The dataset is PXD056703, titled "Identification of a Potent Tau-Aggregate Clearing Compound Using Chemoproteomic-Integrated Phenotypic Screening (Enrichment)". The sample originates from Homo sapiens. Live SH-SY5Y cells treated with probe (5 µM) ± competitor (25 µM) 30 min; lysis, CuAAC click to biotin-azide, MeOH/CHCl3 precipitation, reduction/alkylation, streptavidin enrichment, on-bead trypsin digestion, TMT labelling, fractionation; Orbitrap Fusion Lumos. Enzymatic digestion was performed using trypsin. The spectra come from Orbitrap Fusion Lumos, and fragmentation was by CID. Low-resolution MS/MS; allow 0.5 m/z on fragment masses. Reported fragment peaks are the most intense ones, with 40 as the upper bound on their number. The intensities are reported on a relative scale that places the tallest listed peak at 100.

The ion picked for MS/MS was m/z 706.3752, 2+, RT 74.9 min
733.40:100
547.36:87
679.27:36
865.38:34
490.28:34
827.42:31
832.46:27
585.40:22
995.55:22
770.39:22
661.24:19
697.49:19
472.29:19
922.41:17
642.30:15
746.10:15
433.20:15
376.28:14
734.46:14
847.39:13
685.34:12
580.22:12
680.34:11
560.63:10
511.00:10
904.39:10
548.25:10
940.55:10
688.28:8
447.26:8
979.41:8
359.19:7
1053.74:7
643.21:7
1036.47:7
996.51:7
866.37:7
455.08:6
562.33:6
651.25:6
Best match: TSEVYVWGGGK[+229.1629] (almost certain)
PTMs: a TMT 6/10/11-plex tag on K11 | Backbone bonds with an ion: 7 of 10 | From protein: Serine/threonine-protein kinase Nek9 (NEK9, Q8TD19) | Residues: 346-356 | Protein's organism: Homo sapiens | Neutral mass: 1410.736 Da | Order taken from the database: T1-V4
Fragment assignments: 359.19 is y1-NH3+, 376.28 is y1+, 433.20 is y2+, 472.29 is y3-H2O+, 490.28 is y3+, 547.36 is y4+, 548.25 is y4+ isotope, 562.33 is b5-H2O+, 580.22 is b5+, 651.25 is a6+, 661.24 is b6-H2O+, 679.27 is b6+, 680.34 is b6+ isotope, 697.49 is precursor-H2O++, 733.40 is y5+, 734.46 is y5+ isotope, 832.46 is y6+, 847.39 is b7-H2O+, 865.38 is b7+, 866.37 is b7+ isotope, 904.39 is b8-H2O+, 922.41 is b8+, 979.41 is b9+, 995.55 is y7+, 996.51 is y7+ isotope, 1036.47 is b10+